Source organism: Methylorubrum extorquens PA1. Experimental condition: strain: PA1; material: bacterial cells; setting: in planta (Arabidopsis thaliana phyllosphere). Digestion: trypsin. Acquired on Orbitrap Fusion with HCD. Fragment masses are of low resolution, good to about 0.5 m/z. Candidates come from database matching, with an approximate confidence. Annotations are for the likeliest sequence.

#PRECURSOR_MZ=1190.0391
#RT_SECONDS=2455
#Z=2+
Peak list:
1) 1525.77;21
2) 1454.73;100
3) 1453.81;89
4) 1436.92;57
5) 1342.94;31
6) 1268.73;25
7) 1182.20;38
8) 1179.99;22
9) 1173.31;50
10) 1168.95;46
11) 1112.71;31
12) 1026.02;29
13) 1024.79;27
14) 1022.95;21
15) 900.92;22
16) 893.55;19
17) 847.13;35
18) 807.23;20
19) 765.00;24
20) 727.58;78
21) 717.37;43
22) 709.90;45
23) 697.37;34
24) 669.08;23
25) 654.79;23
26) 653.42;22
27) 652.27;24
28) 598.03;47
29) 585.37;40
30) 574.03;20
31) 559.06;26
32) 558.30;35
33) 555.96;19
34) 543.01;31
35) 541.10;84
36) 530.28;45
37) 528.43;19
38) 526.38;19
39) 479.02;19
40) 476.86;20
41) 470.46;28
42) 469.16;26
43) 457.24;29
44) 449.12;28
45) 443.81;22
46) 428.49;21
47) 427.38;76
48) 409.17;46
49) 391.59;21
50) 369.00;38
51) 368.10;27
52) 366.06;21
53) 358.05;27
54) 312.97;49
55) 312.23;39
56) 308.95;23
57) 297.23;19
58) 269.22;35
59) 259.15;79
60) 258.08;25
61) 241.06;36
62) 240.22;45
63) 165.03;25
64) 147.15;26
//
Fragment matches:
147.15 y1 +K
1453.81 y15
727.58 y15++
847.13 y18++ +PAA
259.15 b2 +(+43.01)-NT
258.08 y2-NH3
312.23 b3-H2O
369.00 b4-H2O
541.10 b6-H2O
669.08 b7-H2O
1454.73 y15 isotope
Assignment: (+43.01)-NTAGGDQPAAPGTVGAMNAAGHDQK (very low)